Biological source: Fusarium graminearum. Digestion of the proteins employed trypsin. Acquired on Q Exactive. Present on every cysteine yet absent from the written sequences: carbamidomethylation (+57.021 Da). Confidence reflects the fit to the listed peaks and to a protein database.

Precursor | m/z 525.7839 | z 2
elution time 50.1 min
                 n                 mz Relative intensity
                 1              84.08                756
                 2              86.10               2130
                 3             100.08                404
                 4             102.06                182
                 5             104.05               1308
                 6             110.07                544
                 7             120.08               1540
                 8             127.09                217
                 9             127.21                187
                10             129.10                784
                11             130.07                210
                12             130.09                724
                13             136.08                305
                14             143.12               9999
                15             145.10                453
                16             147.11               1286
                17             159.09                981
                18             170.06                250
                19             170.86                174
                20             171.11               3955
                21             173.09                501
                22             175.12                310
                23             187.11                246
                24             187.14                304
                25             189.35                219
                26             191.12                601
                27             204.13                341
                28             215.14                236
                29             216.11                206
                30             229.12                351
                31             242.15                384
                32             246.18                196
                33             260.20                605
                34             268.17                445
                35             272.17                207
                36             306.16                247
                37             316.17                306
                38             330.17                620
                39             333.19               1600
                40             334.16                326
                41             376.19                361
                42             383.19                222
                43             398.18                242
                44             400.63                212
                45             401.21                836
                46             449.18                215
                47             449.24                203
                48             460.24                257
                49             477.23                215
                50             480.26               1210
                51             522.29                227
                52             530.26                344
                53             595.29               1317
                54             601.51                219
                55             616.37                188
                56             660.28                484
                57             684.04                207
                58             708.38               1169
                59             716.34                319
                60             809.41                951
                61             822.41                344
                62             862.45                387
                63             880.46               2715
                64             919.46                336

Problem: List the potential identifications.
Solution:
1. AVATIDFWK, probability 99%

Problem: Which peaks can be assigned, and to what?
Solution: y1 = 147.11 | y2 = 333.19 | y3 = 480.26 | y4 = 595.29 | y5 = 708.38 | y6 = 809.41 | y7 = 880.46 | b2 = 171.11 | b3 = 242.15 | y1-H2O = 129.10 | y1-NH3 = 130.09 | y2-NH3 = 316.17 | y7-H2O = 862.45 | a2 = 143.12 | internal AT-CO = 145.10 | internal AT = 173.09 | internal TI-CO = 187.14 | internal TI = 215.14 | internal ID = 229.12 | internal FW-CO = 306.16 | internal TID = 330.17 | internal FW = 334.16 | internal ATID = 401.21 | internal DFW = 449.18 | internal TIDF = 477.23 | Imm-K-NH3 = 84.08 | Imm-L/I = 86.10 | Imm-F = 120.08 | Imm-W = 159.09